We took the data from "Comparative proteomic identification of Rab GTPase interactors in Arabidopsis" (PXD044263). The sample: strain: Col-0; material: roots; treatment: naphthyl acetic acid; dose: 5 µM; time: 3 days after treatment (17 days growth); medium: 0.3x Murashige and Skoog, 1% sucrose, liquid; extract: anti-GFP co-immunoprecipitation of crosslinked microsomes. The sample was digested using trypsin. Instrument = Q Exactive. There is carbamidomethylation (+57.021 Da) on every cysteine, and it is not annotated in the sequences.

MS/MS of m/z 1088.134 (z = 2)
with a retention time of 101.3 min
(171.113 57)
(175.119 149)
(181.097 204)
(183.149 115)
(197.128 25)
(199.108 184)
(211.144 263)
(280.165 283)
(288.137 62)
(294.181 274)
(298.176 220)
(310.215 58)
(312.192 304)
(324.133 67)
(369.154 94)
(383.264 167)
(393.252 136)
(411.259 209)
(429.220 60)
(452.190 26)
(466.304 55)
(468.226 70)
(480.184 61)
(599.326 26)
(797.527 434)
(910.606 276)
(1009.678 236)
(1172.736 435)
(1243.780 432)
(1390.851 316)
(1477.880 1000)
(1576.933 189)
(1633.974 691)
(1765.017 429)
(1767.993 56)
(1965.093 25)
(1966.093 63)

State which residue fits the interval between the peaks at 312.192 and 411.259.
The match is valine (V): gap 99.067, residue mass 99.068.

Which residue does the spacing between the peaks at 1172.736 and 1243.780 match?
Spacing 71.044 -> alanine (A), residue mass 71.037.

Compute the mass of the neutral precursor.
Computed: 2174.253 Da. Method: (m/z − 1.00728) × 2.

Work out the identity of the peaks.
171.11 -> int. PT-28; 175.12 -> y1; 181.10 -> int. PT-18; 183.15 -> a2; 197.13 -> int. PV; 199.11 -> int. PT; 211.14 -> b2; 280.17 -> int. PTV-18; 288.14 -> int. VMG; 294.18 -> b3-18; 298.18 -> int. PTV; 310.22 -> int. VLP; 312.19 -> b3; 383.26 -> a4; 393.25 -> b4-18; 411.26 -> b4; 429.22 -> int. PTVM; 599.33 -> b6; 797.53 -> y7; 910.61 -> y8; 1009.68 -> y9; 1172.74 -> y10; 1243.78 -> y11; 1390.85 -> y12; 1477.88 -> y13; 1576.93 -> y14; 1633.97 -> y15; 1765.02 -> y16; 1965.09 -> y18

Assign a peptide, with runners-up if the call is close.
  LPTVMGVSFAYVLPVLSIIR: confident

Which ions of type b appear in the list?
b2, b3, b4 and b6.

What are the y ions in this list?
y1, y7, y8, y9, y10, y11, y12, y13, y14, y15, y16 and y18.